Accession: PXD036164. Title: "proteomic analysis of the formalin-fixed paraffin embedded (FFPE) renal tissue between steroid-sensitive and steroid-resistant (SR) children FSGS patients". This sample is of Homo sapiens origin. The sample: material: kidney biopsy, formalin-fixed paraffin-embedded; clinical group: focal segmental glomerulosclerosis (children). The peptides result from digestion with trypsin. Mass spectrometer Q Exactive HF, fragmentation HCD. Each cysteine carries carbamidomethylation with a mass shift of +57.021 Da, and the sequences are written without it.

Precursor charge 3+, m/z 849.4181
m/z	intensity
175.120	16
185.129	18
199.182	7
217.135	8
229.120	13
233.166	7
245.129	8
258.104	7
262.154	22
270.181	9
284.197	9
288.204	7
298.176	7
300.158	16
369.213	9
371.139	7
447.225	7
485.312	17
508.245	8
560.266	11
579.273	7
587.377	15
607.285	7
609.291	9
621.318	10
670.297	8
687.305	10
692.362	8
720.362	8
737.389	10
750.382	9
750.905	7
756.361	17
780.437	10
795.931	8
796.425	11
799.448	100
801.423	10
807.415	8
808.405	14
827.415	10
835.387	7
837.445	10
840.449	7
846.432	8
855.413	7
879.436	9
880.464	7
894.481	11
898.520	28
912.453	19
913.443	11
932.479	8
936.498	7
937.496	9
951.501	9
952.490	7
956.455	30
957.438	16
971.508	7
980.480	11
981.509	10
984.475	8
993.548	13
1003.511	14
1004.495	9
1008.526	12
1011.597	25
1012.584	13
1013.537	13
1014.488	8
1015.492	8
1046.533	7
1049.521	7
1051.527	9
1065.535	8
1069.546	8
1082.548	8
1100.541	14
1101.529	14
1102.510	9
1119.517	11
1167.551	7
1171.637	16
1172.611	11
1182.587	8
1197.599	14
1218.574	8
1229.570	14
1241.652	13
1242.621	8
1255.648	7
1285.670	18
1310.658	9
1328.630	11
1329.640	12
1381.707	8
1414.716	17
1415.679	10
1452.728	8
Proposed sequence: [Formyl]-IKWGDAGAEYVVESTGVFTTMEK
P(correct): 45%
Also possible: IK[Formyl]WGDAGAEYVVESTGVFTTMEK (40%)
The fragments leave the site open.
Neutral mass: 2545.232 Da
Ion assignments for the leading candidate: 270.181 (b2+) | 508.245 (y4+) | 560.266 (b10++) | 609.291 (y5+) | 756.361 (b7+) | 827.415 (b8+) | 855.413 (y7+) | 912.453 (y8+) | 956.455 (b9+) | 1100.541 (y10+) | 1119.517 (b10+) | 1218.574 (b11+) | 1229.570 (y11+) | 1328.630 (y12+) | 1329.640 (y12+ M+1)